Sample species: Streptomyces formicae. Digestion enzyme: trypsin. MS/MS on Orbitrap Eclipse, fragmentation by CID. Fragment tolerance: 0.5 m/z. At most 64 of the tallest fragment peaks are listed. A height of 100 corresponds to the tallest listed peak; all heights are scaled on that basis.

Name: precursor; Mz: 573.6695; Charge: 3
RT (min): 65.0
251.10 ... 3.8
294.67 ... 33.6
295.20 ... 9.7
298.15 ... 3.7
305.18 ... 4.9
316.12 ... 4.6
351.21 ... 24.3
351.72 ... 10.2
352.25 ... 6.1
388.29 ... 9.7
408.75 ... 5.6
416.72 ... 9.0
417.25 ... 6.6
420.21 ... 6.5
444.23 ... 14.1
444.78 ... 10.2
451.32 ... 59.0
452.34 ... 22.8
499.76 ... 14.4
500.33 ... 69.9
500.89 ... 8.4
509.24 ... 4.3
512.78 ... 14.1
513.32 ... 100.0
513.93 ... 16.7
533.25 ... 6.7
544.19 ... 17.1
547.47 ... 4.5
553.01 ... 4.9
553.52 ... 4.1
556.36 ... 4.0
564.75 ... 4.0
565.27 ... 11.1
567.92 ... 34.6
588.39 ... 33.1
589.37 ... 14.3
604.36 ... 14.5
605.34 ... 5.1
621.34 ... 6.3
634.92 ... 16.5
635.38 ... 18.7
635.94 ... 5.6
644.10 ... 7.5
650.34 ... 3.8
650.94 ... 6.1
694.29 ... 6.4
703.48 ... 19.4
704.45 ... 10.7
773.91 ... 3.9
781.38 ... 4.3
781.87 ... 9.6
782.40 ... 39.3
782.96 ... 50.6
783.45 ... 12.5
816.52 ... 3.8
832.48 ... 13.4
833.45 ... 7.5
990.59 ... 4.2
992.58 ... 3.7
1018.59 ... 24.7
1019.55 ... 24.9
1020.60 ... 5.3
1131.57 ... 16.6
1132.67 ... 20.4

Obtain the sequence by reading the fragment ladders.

With a charge of 3+, the precursor at m/z 573.6695 amounts to 1717.987 Da as a neutral molecule.

y ladder as read from the C-terminus, with water plus a proton (19.018) as the base:
y1 451.32: +432.30 = K(+304.21)
y2 588.39: +137.07 = H
y4 816.52: +228.13 = a gap (could be D + L/I, or E + V, or M + P, or N + N, in either order)
Gap from the last y ion to MH+: 902.47 = an unread stretch

Stepping through the b ions from the N-terminus, beginning from a proton (1.007):
b1 420.21: +419.20 = D with the terminal +304.21
b2 533.25: +113.04 = L/I
b3 604.36: +71.11 = A
b4 703.48: +99.12 = V
b5 832.48: +129.00 = E
b? 1018.59: +186.11 = a gap (could be W, or A + D, or E + G, or S + V, in either order)
b? 1131.57: +112.98 = L/I
Step from the last b ion to MH+ less water: 569.41 = a gap (could be H + K(+304.21), in either order)

From b 832.48, y 816.52 and the neutral mass: 71.00 = A
From b 1018.59, y 816.52 and the neutral mass: 115.11 = D

Peptide: [+304.2071]-DLAVEADLHK[+304.2071] | calculated mass: 1717.986 Da. The mass differences alone cannot distinguish L from I.

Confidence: 99%
Annotation: y1 = 451.32; y2 = 588.39; y2(2+) = 294.67; y3(2+) = 351.21; y4 = 816.52; y5(2+) = 444.23; y9(2+) = 650.34; b1 = 420.21; b2 = 533.25; b3 = 604.36; b4 = 703.48; b5 = 832.48; b5(2+) = 416.72; b7 = 1018.59; b8 = 1131.57; b9(2+) = 634.92; y6-H2O(2+) = 499.76; p-H2O(3+) = 567.92; y2 13C = 589.37; b3 13C = 605.34; b4 13C = 704.45; b5 13C = 833.45